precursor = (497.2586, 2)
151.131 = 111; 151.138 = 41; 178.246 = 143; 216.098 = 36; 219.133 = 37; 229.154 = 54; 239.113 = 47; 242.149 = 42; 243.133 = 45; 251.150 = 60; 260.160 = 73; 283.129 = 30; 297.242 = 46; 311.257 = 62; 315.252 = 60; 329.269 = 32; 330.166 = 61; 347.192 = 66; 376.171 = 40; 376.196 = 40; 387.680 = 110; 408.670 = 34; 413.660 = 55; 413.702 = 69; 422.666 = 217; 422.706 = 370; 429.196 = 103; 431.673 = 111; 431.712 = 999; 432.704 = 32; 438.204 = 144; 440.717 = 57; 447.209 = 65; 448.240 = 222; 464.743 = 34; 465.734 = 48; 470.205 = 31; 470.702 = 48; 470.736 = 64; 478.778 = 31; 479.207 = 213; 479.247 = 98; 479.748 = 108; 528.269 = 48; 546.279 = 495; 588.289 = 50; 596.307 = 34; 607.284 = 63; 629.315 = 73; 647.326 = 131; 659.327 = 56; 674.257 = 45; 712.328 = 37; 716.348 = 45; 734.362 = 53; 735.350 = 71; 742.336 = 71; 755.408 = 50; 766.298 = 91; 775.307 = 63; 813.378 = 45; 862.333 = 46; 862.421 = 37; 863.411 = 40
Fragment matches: 260.160: y2 +QL, 347.192: y3 +S, 448.240: y4 +T, 755.408: y7 +HAV, 239.113: b2 +TH, 376.171: b3 +H, 447.209: b4 +A, 546.279: b5 +V, 647.326: b6 +T, 734.362: b7 +S, 862.421: b8 +Q, 431.712: b8++, 242.149: y2-H2O, 243.133: y2-NH3, 330.166: y3-NH3, 429.196: b4-H2O, 528.269: b5-H2O, 629.315: b6-H2O, 716.348: b7-H2O, 422.706: b8-H2O++, 216.098: int. SQ
Putative peptide: THHAVTSQL
Conf.: firm, 99%
Elemental formula: C42H68N14O14 | Calculated mass: 992.5039 Da | Explained intensity: 51% | Cleavages seen: 7 of 8 | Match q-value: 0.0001 | Neutral mass: 992.503 Da | Order not fixed by the main ion series: T1-H2

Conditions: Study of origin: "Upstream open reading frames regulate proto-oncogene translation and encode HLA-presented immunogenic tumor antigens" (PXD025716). The sample comes from Homo sapiens. Experimental condition: material: CD34-enriched hematopoietic progenitor cells from mobilized blood; clinical group: benign (no hematological malignancy); extract: HLA class I peptides (W6/32 immunoaffinity); method: nano-LC-MS/MS, Orbitrap Fusion Lumos, CID, positive. No enzymatic digestion preceded the measurement of these peptides. The technique used to fragment the peptides was CID.